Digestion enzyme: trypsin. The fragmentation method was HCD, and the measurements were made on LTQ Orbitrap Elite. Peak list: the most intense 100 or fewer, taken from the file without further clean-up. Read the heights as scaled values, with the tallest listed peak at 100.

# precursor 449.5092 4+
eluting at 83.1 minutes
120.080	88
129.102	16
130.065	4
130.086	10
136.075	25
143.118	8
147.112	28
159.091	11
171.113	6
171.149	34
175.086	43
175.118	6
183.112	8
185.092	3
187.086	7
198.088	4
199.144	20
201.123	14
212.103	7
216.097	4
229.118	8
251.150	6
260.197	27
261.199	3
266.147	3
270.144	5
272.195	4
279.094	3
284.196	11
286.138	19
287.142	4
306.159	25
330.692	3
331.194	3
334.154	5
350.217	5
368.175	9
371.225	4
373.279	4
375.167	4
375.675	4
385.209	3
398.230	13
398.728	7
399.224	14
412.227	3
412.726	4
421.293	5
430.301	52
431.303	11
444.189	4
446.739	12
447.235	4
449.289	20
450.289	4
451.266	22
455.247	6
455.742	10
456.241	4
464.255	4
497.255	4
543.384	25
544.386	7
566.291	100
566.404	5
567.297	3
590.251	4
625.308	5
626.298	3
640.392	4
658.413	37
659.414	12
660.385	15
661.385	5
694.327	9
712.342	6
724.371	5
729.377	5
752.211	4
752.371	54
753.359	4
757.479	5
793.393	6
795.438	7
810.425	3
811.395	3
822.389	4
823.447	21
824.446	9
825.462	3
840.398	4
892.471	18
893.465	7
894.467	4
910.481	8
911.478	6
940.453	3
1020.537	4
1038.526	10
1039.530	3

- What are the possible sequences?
  1) VVLHPNYSQVDIGLIK (very high)

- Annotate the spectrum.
  147.112 [y1+]; 260.197 [y2+]; 373.279 [y3+]; 430.301 [y4+]; 543.384 [y5+]; 272.195 [y5++]; 658.413 [y6+]; 757.479 [y7+]; 199.144 [b2+]; 660.385 [b6+]; 330.692 [b6++]; 823.447 [b7+]; 412.227 [b7++]; 910.481 [b8+]; 455.742 [b8++]; 1038.526 [b9+]; 129.102 [y1-H2O+]; 130.086 [y1-NH3+]; 640.392 [y6-H2O+]; 892.471 [b8-H2O+]; 446.739 [b8-H2O++]; 1020.537 [b9-H2O+]; 171.149 [a2+]; 284.196 [internal-IGL]; 286.138 [internal-DIG]; 350.217 [internal-VLH]; 375.167 [internal-PNY]; 385.209 [internal-VDIG]; 399.224 [internal-DIGL]; 456.241 [internal-QVDI]; 590.251 [internal-PNYSQ]; 136.075 [imm Y]; 261.199 [y2+ iso1]; 287.142 [internal-DIG iso1]; 431.303 [y4+ iso1]; 544.386 [y5+ iso1]; 659.414 [y6+ iso1]; 661.385 [b6+ iso1]; 824.446 [b7+ iso1]; 911.478 [b8+ iso1]; 1039.530 [b9+ iso1]

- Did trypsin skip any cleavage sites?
  Count: 0.

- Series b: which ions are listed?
  b2, b6, b7, b8 and b9.

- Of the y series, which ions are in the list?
  y1, y2, y3, y4, y5, y6 and y7.